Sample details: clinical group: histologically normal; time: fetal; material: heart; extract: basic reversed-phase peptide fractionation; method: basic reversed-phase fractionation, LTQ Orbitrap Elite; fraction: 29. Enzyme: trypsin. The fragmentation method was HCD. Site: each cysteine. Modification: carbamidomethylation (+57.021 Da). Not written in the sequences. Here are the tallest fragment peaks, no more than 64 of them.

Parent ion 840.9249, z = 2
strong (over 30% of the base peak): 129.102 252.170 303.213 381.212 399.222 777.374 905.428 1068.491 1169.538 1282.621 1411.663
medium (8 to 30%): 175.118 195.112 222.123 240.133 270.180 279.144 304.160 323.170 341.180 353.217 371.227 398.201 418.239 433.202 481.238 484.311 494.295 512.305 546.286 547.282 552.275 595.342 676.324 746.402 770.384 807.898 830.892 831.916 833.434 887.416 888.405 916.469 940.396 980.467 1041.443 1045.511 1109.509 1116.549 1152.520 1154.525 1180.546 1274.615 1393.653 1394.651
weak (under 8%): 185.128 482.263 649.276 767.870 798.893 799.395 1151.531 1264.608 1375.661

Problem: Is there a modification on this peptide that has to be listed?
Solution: Yes, namely acetylation on the N-terminus.

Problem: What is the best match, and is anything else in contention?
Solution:
1. [+42.0106]-VKELTYQTEEDRK (prob. 99%)

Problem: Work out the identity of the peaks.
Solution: 1169.538 -> y9 | 129.102 -> y1-H2O | 399.222 -> b3 | 1068.491 -> y8 | 1282.621 -> y10 | 381.212 -> b3-H2O | 1411.663 -> y11 | 252.170 -> b2-H2O | 905.428 -> y7 | 303.213 -> y2 | 777.374 -> y6 | 512.305 -> b4 | 1116.549 -> b9-H2O | 831.916 -> prec-H2O^2 | 371.227 -> a3 | 270.180 -> b2 | 418.239 -> y3 | 547.282 -> y4 | 1152.520 -> y9-NH3 | 676.324 -> y5 | 484.311 -> a4 | 888.405 -> y7-NH3 | 595.342 -> b5-H2O | 1394.651 -> y11-H2O isotope | 887.416 -> y7-H2O | 770.384 -> y12^2 | 494.295 -> b4-H2O | 1393.653 -> y11-H2O | 1264.608 -> y10-H2O | 1151.531 -> y9-H2O | 767.870 -> b12^2

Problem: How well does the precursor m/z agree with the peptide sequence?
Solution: Computed m/z 840.9256, giving -0.8 ppm error.

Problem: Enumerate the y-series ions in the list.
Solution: y2, y3, y4, y5, y6, y7, y8, y9, y10, y11 and y12.

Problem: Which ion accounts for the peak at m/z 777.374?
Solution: m/z 777.374, ion y6, the last 6 residues (TEEDRK), charge 1+.